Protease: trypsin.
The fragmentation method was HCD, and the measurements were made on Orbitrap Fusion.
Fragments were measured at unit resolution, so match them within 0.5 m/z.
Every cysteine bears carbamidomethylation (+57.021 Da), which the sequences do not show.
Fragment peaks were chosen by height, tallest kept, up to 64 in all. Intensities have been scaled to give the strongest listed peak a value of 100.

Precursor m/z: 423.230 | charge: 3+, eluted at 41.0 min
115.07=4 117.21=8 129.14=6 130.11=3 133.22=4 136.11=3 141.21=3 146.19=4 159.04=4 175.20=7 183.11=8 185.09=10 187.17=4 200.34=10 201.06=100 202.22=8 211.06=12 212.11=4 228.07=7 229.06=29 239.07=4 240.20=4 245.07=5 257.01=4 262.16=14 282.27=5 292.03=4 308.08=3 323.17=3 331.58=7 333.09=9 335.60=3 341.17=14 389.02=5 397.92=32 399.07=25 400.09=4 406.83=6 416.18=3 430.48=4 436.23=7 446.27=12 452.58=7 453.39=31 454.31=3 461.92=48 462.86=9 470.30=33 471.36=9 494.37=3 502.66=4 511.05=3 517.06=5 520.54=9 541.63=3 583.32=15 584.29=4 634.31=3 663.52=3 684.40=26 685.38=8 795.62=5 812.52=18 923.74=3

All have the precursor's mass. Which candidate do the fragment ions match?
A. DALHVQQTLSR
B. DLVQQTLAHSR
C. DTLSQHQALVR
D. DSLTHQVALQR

B - DLVQQTLAHSR.

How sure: 0.99
Fragment matches: 175.20 -> y(1)+ | 262.16 -> y(2)+ | 200.34 -> y(3)++ | 470.30 -> y(4)+ | 583.32 -> y(5)+ | 684.40 -> y(6)+ | 812.52 -> y(7)+ | 406.83 -> y(7)++ | 520.54 -> y(9)++ | 397.92 -> y(7)-H2O++ | 461.92 -> y(8)-H2O++ | 211.06 -> b(2)-H2O+ | 201.06 -> a(2)+ | 229.06 -> b(2)+ or y(6)+++ | 471.36 -> y(4)+ M+1